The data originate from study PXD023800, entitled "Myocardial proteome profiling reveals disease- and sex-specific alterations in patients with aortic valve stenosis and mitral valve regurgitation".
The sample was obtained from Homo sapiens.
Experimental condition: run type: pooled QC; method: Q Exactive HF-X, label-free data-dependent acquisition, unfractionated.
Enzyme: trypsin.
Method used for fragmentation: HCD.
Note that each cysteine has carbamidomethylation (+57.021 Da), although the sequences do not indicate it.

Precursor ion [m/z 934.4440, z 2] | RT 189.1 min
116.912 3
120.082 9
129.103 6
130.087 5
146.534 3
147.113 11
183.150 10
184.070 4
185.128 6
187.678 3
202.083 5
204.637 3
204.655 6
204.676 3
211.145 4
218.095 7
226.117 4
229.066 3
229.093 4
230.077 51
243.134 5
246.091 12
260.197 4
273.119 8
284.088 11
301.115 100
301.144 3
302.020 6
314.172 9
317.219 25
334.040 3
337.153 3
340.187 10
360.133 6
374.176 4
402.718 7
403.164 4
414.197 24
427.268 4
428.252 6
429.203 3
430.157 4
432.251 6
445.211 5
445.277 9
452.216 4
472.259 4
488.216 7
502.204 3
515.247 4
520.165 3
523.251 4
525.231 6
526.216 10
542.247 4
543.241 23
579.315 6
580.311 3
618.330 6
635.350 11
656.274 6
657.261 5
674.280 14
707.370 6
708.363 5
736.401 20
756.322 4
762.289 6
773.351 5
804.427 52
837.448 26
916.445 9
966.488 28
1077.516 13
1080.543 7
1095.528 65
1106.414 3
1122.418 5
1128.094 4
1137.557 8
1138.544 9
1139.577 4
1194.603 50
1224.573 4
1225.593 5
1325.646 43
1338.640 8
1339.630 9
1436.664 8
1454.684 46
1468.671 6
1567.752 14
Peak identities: 147.113 -> y1, 260.197 -> y2, 317.219 -> y3, 445.277 -> y4, 635.350 -> y5, 736.401 -> y6, 837.448 -> y7, 966.488 -> y8, 1095.528 -> y9, 1194.603 -> y10, 1325.646 -> y11, 1454.684 -> y12, 1567.752 -> y13, 230.077 -> b2, 301.115 -> b3, 414.197 -> b4, 543.241 -> b5, 674.280 -> b6, 773.351 -> b7, 129.103 -> y1-H2O, 130.087 -> y1-NH3, 427.268 -> y4-H2O, 428.252 -> y4-NH3, 618.330 -> y5-NH3, 1077.516 -> y9-H2O, 1436.664 -> y12-H2O, 284.088 -> b3-NH3, 525.231 -> b5-H2O, 526.216 -> b5-NH3, 656.274 -> b6-H2O, 657.261 -> b6-NH3, 756.322 -> b7-NH3, 202.083 -> a2, 273.119 -> a3, 515.247 -> a5, 185.128 -> int. AL, 243.134 -> int. LE, 314.172 -> int. ALE, 374.176 -> int. LEM, 445.211 -> int. ALEM
Assignment: NDALEMVEETTW[Trp->Kynurenin]QGLK
Estimated probability: 90%
Modified residues: oxidation to kynurenine on W12
Calculated mass: 1866.8669 Da
Explained intensity: 69%
Bonds covered: 14 of 15
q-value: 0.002
Protein's organism: Homo sapiens
Precursor neutral mass: 1866.873 Da